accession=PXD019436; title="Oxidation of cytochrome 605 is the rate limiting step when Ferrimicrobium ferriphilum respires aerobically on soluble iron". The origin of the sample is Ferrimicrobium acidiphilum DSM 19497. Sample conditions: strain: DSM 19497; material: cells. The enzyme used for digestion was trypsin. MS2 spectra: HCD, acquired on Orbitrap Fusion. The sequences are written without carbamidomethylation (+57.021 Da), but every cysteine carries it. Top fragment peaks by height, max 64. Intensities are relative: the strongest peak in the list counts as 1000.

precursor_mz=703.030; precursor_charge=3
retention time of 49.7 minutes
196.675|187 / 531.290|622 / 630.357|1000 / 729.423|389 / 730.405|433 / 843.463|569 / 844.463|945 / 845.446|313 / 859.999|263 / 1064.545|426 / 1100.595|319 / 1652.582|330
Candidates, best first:
1) DLKEMLIAEGYDVVADLGR 90%
Mods: none | Theoretical neutral mass: 2106.0667 Da | From protein: Putative transcriptional regulatory protein pdtaR (pdtaR, A0A0D8FS13) | Location: 17-35 | Species: Ferrimicrobium acidiphilum | Observed mass: 2106.068 Da | Stretches of unproven order: D1-I7, A8-E9, G10-Y11, A15-R19
Ion assignments: 531.290 y5; 630.357 y6; 729.423 y7; 843.463 b7; 844.463 y8; 1064.545 y10